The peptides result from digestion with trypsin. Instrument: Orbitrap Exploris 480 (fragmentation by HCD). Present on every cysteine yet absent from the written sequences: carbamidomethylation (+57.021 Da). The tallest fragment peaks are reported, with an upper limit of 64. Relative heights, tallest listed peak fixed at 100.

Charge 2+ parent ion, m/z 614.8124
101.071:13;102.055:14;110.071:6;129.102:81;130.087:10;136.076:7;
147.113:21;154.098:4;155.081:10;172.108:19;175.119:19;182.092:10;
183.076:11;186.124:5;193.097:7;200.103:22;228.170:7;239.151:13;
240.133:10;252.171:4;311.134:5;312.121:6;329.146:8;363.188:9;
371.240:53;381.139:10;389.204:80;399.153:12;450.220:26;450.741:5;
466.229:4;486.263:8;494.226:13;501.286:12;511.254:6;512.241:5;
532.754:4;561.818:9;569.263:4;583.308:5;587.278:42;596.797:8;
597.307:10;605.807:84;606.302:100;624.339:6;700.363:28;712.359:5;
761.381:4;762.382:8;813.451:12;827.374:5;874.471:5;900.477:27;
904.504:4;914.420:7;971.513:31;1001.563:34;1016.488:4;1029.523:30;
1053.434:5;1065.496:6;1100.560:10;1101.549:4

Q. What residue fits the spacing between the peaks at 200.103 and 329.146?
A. The gap amounts to 129.043; the matching residue is glutamate (E) at residue mass 129.043.

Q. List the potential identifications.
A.
1. QAESLIHSSEK, 0.99

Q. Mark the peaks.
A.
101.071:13 a1;102.055:14 immonium E;110.071:6 immonium H;129.102:81 y1-H2O;130.087:10 y1-NH3;136.076:7 none;
147.113:21 y1;154.098:4 none;155.081:10 none;172.108:19 a2;175.119:19 none;182.092:10 b2-H2O;
183.076:11 b2-NH3;186.124:5 none;193.097:7 none;200.103:22 b2;228.170:7 none;239.151:13 none;
240.133:10 none;252.171:4 none;311.134:5 b3-H2O;312.121:6 b3-NH3;329.146:8 b3;363.188:9 y3;
371.240:53 none;381.139:10 none;389.204:80 none;399.153:12 b4-NH3;450.220:26 y4;450.741:5 y8^2;
466.229:4 none;486.263:8 none;494.226:13 none;501.286:12 none;511.254:6 b5-H2O;512.241:5 b5-NH3;
532.754:4 b10-H2O^2;561.818:9 none;569.263:4 y5-H2O;583.308:5 none;587.278:42 y5;596.797:8 none;
597.307:10 none;605.807:84 precursor-H2O^2;606.302:100 precursor-NH3^2;624.339:6 b6-H2O;700.363:28 y6;712.359:5 none;
761.381:4 none;762.382:8 b7-NH3;813.451:12 y7;827.374:5 none;874.471:5 none;900.477:27 y8;
904.504:4 none;914.420:7 none;971.513:31 none;1001.563:34 none;1016.488:4 none;1029.523:30 y9;
1053.434:5 none;1065.496:6 none;1100.560:10 y10;1101.549:4 none

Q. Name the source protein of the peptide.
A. Chaperone protein DnaK (dnaK, Q1MN11, Rhizobium johnstonii), residues 533 to 543 (shared; other genes: 2).

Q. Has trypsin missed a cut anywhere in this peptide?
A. No missed cleavages.